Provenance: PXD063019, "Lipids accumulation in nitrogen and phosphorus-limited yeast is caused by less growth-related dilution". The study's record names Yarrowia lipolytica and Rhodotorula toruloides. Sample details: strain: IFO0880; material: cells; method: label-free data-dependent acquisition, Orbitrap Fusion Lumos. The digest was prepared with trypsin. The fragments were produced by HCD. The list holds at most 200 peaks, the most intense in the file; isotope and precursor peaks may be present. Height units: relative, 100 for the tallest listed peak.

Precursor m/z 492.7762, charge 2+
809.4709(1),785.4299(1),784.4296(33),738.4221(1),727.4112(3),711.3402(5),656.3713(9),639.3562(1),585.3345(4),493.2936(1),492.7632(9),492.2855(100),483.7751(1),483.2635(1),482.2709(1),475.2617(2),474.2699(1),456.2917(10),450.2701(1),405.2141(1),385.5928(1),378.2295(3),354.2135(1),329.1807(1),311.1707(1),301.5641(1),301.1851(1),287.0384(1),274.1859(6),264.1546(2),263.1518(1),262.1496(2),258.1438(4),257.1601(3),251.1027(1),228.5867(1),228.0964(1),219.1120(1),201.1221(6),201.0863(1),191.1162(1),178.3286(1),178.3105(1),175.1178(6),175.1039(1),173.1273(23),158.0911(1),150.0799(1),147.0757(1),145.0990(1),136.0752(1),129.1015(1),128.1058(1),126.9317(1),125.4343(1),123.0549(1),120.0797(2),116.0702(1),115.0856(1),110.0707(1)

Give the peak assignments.
158.0911  y1-NH3
173.1273  a2
175.1178  y1
201.0863  internal AE
201.1221  b2
258.1438  b3
301.1851  a4
311.1707  b4-H2O
329.1807  b4
456.2917  y4
483.7751  p-H2O++
585.3345  y5
656.3713  y6
727.4112  y7
784.4296  y8
785.4299  y8 13C

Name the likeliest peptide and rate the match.
SLGAAEPLAR (prob. 99%)

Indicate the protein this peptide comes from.
RHTO0S07e08570g1_1 (RHTO0S_07e08570g, A0A061B0W1, Rhodotorula toruloides), residues 83 to 92 (shared; other genes: 2).

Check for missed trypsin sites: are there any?
None.

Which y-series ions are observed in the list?
y1, y4, y5, y6, y7 and y8.